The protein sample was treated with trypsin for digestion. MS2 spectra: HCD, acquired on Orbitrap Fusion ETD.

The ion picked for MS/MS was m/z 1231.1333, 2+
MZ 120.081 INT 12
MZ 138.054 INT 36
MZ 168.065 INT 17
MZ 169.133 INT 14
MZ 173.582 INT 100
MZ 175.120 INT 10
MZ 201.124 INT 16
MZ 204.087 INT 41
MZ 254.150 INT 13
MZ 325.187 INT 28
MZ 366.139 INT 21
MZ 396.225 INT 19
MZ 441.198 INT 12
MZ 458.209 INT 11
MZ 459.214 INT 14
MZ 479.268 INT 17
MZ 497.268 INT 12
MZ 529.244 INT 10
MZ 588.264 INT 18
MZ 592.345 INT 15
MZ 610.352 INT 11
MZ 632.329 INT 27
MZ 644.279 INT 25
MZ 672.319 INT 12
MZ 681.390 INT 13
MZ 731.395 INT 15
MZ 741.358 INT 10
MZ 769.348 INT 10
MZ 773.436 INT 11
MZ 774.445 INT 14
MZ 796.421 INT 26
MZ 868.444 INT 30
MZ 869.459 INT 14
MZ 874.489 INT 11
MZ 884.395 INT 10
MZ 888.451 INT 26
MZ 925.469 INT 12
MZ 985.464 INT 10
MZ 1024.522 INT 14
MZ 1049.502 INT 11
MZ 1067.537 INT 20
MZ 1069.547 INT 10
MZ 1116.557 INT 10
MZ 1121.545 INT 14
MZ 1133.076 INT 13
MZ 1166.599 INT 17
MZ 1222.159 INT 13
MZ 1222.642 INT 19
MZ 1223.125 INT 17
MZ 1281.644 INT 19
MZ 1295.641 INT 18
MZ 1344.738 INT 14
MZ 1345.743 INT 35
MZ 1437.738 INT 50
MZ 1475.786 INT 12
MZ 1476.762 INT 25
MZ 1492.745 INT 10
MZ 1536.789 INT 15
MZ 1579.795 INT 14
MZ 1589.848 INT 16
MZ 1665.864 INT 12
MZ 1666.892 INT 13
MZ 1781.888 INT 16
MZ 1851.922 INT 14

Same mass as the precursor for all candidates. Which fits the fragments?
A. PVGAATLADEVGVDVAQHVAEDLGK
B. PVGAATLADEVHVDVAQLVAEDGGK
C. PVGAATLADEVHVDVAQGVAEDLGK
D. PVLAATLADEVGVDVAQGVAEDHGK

Pick A, PVGAATLADEVGVDVAQHVAEDLGK. Series b and y, matched ions: 21 for A, 14 for B, 16 for C and 1 for D.

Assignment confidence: secure, 99%
Assigned peaks: 632.329 -> y6, 731.395 -> y7, 868.444 -> y8, 1067.537 -> y10, 1166.599 -> y11, 1281.644 -> y12, 1437.738 -> y14, 1536.789 -> y15, 1665.864 -> y16, 1851.922 -> y18, 1133.076 -> y23²⁺, 254.150 -> b3, 325.187 -> b4, 396.225 -> b5, 497.268 -> b6, 610.352 -> b7, 681.390 -> b8, 796.421 -> b9, 925.469 -> b10, 1024.522 -> b11, 1295.641 -> b14, 479.268 -> b6-H2O, 592.345 -> b7-H2O, 169.133 -> a2, 1222.642 -> parent-NH3²⁺